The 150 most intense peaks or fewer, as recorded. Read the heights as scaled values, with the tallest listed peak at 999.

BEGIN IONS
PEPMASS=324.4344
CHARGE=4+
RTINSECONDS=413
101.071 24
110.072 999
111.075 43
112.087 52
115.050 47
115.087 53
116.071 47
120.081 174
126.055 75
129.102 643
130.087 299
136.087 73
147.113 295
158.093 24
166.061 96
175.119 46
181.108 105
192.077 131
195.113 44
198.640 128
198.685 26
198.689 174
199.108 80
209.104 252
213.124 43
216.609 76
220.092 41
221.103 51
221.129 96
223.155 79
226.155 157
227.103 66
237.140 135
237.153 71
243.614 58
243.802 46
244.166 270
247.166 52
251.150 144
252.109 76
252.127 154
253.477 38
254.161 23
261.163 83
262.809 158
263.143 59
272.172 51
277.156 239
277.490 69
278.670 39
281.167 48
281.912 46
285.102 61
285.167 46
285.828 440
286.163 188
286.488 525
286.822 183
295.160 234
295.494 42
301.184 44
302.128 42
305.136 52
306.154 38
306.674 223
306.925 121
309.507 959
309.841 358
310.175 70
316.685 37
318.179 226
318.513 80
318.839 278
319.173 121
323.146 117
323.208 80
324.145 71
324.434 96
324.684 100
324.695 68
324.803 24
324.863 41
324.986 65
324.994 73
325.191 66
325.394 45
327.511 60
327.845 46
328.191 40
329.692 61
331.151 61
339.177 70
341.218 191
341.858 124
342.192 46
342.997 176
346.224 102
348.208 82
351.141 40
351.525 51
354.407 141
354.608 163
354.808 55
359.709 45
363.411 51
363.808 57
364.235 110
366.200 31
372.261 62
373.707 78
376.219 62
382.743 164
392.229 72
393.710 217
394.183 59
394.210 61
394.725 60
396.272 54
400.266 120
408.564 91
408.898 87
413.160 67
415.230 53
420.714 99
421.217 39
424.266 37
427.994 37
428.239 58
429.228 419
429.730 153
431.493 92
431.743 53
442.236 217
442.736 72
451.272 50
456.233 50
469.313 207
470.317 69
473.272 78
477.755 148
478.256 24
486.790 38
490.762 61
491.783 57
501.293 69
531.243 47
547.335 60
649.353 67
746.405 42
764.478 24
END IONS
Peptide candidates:
1. AHNAHLRGPPPK (0.99)
Formula: C57H91N21O14
Precursor error: +2.4 ppm
Share of listed intensity explained: 39%
Measured neutral mass: 1293.708 Da
Peak assignments:
mz,ion
110.072,imm. H
129.102,y1-H2O
286.488,b8+++
429.228,b8++
130.087,y1-NH3
147.113,y1
318.839,b9+++
244.166,y2
209.104,b2
306.674,y11++++
341.218,y3
286.822,b8+++ iso1
382.743,y7++
226.155,y2-H2O
429.730,b8++ iso1
477.755,b9++
306.925,y11++++ iso1
319.173,b9+++ iso1
323.146,internal-HNA
181.108,a2
324.684,prec++++ iso1
420.714,b8-NH3++
324.434,prec++++
408.564,y11+++
408.898,y11+++ iso1
323.208,y3-H2O
394.183,b4
305.136,b3-H2O
112.087,imm. R-NH3
451.272,y8++
531.243,b5
301.184,y8+++
111.075,imm. H iso1
421.217,b8-NH3++ iso1
486.790,y9++
424.266,internal-LRGP
764.478,y7
478.256,b9++ iso1

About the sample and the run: Source organism: Homo sapiens. Recorded for this sample: strain: HEK293; material: cells; fraction: 02. Cleavage enzyme: trypsin. Fragmentation method: HCD.